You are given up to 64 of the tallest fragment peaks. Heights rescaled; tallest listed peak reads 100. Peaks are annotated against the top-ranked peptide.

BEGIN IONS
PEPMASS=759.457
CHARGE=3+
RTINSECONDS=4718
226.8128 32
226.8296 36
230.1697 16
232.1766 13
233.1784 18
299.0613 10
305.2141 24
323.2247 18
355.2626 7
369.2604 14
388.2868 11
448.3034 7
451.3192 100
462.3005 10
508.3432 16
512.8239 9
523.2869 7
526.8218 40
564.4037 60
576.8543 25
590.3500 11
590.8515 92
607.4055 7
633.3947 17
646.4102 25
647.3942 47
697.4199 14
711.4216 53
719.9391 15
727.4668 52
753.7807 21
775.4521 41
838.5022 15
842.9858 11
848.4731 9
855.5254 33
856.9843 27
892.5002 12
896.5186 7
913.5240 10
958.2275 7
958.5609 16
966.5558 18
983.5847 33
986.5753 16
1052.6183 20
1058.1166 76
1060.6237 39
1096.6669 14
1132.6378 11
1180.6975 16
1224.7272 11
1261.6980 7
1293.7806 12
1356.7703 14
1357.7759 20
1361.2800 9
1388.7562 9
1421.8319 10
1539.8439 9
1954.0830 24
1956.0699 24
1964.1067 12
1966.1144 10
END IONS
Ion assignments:
451.3192 y1 +K[TMTpro]
564.4037 y2 +L
727.4668 y3 +Y
855.5254 y4 +Q
983.5847 y5 +Q
1096.6669 y6 +I
1224.7272 y7 +Q
1539.8439 y9 +WE
369.2604 b1²⁺ +[TMTpro]-K[TMTpro]
462.3005 b2²⁺ +W
526.8218 b3²⁺ +E
1180.6975 b4 +Q
590.8515 b4²⁺
1293.7806 b5 +I
647.3942 b5²⁺
1421.8319 b6 +Q
711.4216 b6²⁺
775.4521 b7²⁺ +Q
856.9843 b8²⁺ +Y
913.5240 b9²⁺ +L
838.5022 y4-NH3
966.5558 y5-NH3
848.4731 b8-NH3²⁺
753.7807 p-NH3³⁺
305.2141 cleaved tag
Proposed sequence: [TMTpro]-K[TMTpro]WEQIQQYLK[TMTpro] - secure
Modified residues: a TMTpro tag on the N-terminus, a TMTpro tag on K1 and a TMTpro tag on K10
Molecular formula: C88[13C]21H173N19[15N]6O26
Calculated monoisotopic mass: 2275.3510 Da
Matched intensity: 54%
Backbone bonds with an ion: 9 of 9
Protein match: Uncharacterized protein (Bd2223, Q6ML03)
Measured neutral mass: 2275.349 Da
Stretches of unproven order: none

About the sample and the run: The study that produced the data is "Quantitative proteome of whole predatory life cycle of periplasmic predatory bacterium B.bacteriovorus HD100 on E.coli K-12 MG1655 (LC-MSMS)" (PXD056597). Sample source (organism): Bdellovibrio bacteriovorus HD100. Sample conditions: strain: HD100 and K-12 MG1655; material: cell pellet; genotype: wild type; medium: Ca/HEPES buffer. Proteins were digested with trypsin. Measurements were performed with Orbitrap Fusion Lumos as the instrument.